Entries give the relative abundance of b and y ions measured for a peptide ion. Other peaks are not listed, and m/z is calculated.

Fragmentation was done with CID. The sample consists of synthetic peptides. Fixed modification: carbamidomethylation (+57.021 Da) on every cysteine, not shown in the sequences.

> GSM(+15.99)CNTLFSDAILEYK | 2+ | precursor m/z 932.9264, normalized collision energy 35
<pre>
292.096 2 b3
310.176 18 y2
439.219 14 y3
452.127 3 b4
552.303 42 y4
566.170 4 b5
650.345 9 y11²⁺
665.387 11 y5
667.217 6 b6
707.367 1 y12²⁺
736.424 19 y6
780.302 12 b7
787.382 3 y13²⁺
851.451 26 y7
860.900 21 y14²⁺
904.416 2 y15²⁺
938.483 19 y8
1014.402 4 b9
1085.551 100 y9
1129.429 5 b10
1198.635 37 y10
1200.466 11 b11
1299.683 18 y11
1313.550 17 b12
1413.726 8 y12
1426.634 13 b13
1555.677 14 b14
1573.757 9 y13
1718.740 4 b15
1720.792 3 y14
</pre>

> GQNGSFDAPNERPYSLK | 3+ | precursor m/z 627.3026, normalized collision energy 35
<pre>
186.087 2 b2
357.152 1 b4
552.296 7 y9²⁺
587.814 18 y10²⁺
591.252 2 b6
645.328 14 y11²⁺
706.279 2 b7
718.862 20 y12²⁺
762.378 9 y13²⁺
763.446 5 y6
790.889 31 y14²⁺
847.910 100 y15²⁺
</pre>

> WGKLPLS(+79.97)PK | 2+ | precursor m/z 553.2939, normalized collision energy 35
<pre>
243.147 1 b4²⁺
244.108 41 b2
262.628 3 y4²⁺
367.696 3 y6²⁺
372.203 30 b3
411.164 17 y3
431.715 36 b7²⁺
460.254 14 y8²⁺
485.287 67 b4
524.248 37 y4
582.340 3 b5
621.301 100 y5
695.424 19 b6
734.385 80 y6
862.480 20 y7
919.501 22 y8
959.475 1 b8
</pre>